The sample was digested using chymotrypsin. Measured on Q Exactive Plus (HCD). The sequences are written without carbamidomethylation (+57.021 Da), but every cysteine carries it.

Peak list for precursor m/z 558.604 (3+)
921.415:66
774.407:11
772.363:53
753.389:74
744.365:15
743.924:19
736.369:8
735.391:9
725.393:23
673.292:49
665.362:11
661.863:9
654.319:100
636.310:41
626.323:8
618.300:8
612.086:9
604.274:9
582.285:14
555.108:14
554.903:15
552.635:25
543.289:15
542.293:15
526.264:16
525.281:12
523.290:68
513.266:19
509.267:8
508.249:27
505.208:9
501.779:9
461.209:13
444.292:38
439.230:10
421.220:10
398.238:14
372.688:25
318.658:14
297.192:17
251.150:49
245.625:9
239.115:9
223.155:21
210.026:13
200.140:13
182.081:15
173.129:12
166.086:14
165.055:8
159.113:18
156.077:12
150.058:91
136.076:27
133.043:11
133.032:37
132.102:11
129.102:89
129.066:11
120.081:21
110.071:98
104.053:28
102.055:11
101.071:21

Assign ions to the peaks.
150.058 y1, 921.415 y8, 461.209 y8++, 251.150 b2, 439.230 b4, 526.264 b5, 654.319 b6, 753.389 b7, 421.220 b4-H2O, 508.249 b5-H2O, 636.310 b6-H2O, 318.658 b6-H2O++, 736.369 b7-NH3, 223.155 a2, 626.323 a6, 725.393 a7, 200.140 internal AK, 297.192 internal PAK, 398.238 internal PAKT, 505.208 internal KTDC, 513.266 internal PAKTD, 673.292 internal PAKTDC, 101.071 imm Q, 104.053 imm M, 110.071 imm H, 133.043 imm C(cam)

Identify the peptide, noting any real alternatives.
HLSTSQVPAKTDCVM, probability 0.99